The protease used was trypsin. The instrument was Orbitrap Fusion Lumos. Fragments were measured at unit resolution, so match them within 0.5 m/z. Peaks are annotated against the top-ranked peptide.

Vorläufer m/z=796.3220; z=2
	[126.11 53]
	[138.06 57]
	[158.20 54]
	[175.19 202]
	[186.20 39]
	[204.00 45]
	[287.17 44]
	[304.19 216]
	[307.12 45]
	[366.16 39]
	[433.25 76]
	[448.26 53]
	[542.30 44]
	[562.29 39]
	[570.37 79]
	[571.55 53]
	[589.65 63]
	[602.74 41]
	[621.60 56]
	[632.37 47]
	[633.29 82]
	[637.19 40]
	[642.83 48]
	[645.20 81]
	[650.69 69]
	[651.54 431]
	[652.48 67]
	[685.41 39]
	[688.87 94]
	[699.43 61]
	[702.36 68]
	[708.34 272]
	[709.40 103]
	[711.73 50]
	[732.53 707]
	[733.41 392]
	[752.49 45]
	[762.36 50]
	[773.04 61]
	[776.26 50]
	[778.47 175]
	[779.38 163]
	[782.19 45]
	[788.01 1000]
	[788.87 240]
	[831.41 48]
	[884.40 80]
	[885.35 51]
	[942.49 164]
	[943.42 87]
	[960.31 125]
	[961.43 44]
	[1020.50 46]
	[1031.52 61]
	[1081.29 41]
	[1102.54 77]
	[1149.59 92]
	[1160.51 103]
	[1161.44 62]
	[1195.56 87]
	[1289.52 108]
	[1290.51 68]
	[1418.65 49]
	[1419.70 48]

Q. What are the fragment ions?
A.
175.19 → y1 +R
448.26 → y4 +TGD
708.34 → y6 +PY
942.49 → y8 +PH
1102.54 → y9 +C[+57.0215]
688.87 → y11++ +C[+57.0215]N
732.53 → y12++ +S
884.40 → b8
158.20 → y1-NH3
632.37 → b6-H2O
633.29 → b6-NH3
709.40 → y6 M+1
885.35 → b8 M+1
943.42 → y8 M+1

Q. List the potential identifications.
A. GASC[+57.0215]NC[+57.0215]PHPYTGDR 99%